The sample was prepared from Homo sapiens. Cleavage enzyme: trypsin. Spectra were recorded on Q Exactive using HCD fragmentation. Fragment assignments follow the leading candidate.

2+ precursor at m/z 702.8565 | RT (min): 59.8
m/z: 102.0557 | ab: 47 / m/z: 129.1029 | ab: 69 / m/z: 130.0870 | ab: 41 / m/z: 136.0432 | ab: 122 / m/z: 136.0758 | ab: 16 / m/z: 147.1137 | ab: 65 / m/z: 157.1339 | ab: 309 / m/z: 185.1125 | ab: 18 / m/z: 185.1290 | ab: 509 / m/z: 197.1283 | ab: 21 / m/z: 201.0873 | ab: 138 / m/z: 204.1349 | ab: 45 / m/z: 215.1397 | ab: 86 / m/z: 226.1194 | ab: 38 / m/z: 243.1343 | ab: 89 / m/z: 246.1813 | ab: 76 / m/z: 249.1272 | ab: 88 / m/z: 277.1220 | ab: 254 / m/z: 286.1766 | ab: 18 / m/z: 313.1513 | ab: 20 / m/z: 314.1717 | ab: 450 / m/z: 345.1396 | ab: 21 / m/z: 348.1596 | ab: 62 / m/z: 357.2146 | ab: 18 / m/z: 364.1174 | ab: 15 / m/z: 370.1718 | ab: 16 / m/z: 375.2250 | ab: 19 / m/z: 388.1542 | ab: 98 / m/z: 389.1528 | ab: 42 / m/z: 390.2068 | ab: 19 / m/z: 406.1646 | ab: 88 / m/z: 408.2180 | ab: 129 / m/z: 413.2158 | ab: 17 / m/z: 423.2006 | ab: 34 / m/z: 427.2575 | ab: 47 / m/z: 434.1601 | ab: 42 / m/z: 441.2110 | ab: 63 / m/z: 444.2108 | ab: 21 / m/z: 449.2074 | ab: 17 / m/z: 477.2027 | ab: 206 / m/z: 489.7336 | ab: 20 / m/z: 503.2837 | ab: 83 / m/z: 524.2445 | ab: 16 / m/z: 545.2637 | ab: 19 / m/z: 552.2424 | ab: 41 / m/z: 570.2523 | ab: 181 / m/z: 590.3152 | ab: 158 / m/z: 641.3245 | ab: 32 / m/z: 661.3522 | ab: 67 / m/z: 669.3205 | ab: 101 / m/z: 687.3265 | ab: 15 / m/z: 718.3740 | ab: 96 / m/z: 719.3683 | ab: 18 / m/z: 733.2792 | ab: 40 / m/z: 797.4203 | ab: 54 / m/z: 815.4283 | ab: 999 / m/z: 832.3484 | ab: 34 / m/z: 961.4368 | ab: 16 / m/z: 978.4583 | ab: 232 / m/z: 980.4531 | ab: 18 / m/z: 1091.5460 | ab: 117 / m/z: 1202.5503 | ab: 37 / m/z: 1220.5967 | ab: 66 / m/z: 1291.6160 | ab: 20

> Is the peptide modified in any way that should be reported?
Yes, it carries dioxidation on M5.

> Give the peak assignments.
y1 147.1137, y2 246.1813, y3 375.2250, y5 503.2837, y6 590.3152, y7 661.3522, y8 718.3740, y9 815.4283, y9++ 408.2180, y10 978.4583, y10++ 489.7336, y11 1091.5460, y12 1220.5967, y13 1291.6160, b2 185.1290, b3 314.1717, b4 427.2575, y1-H2O 129.1029, y1-NH3 130.0870, y3-H2O 357.2146, y9-H2O 797.4203, y10-NH3 961.4368, a2 157.1339, a3 286.1766, int AE 201.0873, int EL-CO 215.1397, int PGA 226.1194, int EL 243.1343, int LM(+31.99)-CO 249.1272, int LM(+31.99) 277.1220, int PGAS 313.1513, int SGAE 345.1396, int PGASG 370.1718, int ELM(+31.99)-H2O 388.1542, int M(+31.99)PGA 389.1528, int ELM(+31.99) 406.1646, int PGASGA 441.2110, int AELM(+31.99) 477.2027, immonium E 102.0557

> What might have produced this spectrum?
IAELM(+31.99)PGASGAEVK [90%]

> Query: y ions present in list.
y1, y2, y3, y5, y6, y7, y8, y9, y10, y11, y12 and y13.

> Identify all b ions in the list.
b2, b3 and b4.

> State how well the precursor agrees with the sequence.
Using the theoretical m/z of 702.8556, one obtains an error of +1.3 ppm.